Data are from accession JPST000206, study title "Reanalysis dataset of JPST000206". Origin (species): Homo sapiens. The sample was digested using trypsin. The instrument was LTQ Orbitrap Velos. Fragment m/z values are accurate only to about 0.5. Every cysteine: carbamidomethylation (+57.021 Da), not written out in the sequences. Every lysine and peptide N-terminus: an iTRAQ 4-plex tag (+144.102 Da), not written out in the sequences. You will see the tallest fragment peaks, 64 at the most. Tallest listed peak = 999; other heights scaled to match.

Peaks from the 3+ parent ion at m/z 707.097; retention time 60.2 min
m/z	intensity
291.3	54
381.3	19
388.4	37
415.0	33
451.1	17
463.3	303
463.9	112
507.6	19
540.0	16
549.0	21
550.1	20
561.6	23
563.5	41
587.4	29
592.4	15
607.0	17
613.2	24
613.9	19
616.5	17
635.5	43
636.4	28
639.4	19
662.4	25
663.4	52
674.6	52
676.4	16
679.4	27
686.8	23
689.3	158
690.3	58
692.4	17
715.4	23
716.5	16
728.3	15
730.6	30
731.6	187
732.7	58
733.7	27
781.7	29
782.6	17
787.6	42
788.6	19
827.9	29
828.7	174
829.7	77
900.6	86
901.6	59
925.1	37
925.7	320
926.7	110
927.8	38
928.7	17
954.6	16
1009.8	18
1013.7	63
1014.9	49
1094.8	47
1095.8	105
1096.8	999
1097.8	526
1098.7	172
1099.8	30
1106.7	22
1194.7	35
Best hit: GKLEAIIT[Phospho]PPPAKK
Probability correct: 0.99
Theoretical neutral mass: 2118.2665 Da | Bonds covered: 9 of 13 | From protein: Core histone macro-H2A.1 (MACROH2A1, O75367) | Position in protein: 122-135 | Observed mass: 2118.269 Da | Order taken from the database: G1-L3, E4-A5, P11-A12
Assigned peaks: 291.3 is y1; 415.0 is y5++; 549.0 is b8-H3PO4++; 561.6 is y8-H3PO4++; 563.5 is y2; 587.4 is b3; 731.6 is y4; 732.7 is y4 13C; 787.6 is b5; 788.6 is b5 13C; 828.7 is y5; 829.7 is y5 13C; 900.6 is b6; 901.6 is b6 13C; 925.7 is y6; 926.7 is y6 13C; 1013.7 is b7; 1014.9 is b7 13C; 1096.8 is b8-H3PO4; 1097.8 is b8-H3PO4 13C; 1106.7 is y7; 1194.7 is b8